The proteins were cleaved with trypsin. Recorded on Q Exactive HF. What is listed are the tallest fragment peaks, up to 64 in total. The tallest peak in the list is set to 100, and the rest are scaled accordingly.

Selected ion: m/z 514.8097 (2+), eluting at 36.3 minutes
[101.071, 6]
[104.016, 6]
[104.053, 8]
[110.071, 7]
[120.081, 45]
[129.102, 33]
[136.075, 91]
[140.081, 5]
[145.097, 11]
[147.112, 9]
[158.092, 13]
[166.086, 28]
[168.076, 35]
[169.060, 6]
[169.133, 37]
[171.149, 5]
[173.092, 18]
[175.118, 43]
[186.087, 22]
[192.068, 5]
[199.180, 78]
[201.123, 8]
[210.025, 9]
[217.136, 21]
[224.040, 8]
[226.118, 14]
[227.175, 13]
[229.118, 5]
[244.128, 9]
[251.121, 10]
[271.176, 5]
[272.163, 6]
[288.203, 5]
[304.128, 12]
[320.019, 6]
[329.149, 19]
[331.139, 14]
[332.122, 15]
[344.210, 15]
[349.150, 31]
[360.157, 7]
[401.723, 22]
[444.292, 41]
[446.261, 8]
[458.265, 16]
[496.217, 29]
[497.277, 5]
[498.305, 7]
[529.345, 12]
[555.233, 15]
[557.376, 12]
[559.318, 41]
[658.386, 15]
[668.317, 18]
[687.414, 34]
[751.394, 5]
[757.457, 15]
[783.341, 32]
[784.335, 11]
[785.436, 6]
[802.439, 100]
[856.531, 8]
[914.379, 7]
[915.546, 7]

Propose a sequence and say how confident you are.
LIDKDGIVR [very high]

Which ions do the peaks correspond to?
158.092 y1-NH3+, 175.118 y1+, 199.180 a2+, 227.175 b2+, 344.210 y6++, 401.723 y7++, 444.292 y4+, 458.265 y8++, 559.318 y5+, 687.414 y6+, 802.439 y7+

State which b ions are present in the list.
b2.

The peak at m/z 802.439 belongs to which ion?
For m/z 802.439, the assignment is y7+: the last 7 residues (DKDGIVR), charge 1+.